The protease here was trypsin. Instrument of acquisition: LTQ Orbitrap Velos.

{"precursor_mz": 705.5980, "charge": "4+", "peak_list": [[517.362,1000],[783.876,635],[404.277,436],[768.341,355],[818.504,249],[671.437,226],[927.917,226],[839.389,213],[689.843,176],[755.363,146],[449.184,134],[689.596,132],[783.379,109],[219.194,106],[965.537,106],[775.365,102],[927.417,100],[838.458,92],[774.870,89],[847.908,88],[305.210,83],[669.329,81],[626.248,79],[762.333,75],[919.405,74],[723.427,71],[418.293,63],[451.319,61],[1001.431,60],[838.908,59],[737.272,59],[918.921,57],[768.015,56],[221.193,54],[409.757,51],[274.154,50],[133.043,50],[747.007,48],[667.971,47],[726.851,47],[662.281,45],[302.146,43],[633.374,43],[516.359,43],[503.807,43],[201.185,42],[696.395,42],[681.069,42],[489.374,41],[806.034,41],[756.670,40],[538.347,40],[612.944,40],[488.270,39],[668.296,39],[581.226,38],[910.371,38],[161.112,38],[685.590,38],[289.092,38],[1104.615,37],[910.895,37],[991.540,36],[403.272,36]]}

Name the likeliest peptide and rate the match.
(itraq8)-VIPGFM(ox)C(cam)QGGDFTNHN(deam)GTGGK(itraq8) (0.95)

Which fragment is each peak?
C(cam) immonium 133.043
whole tag 305.210
b1 404.277
int PGFM(ox) 449.184
y1 451.319
a2 489.374
b2 517.362
y16³⁺ 667.971
y10²⁺ 669.329
b4 671.437
precursor-CH4SO⁴⁺ 689.596
precursor-CH4SO⁴⁺+i 689.843
y5 723.427
y11²⁺ 726.851
int PGFM(ox)C(cam)Q 737.272
y12²⁺ 755.363
y19³⁺ 768.341
y13-H2O²⁺ 774.870
y13-NH3²⁺ 775.365
y13²⁺ 783.876
y20³⁺ 806.034
b5 818.504
y6 838.458
y14-H2O²⁺ 838.908
y14-NH3²⁺ 839.389
y14²⁺ 847.908
y15-H2O²⁺ 918.921
y15-NH3²⁺ 919.405
y15²⁺ 927.917
b6 965.537
y16²⁺ 1001.431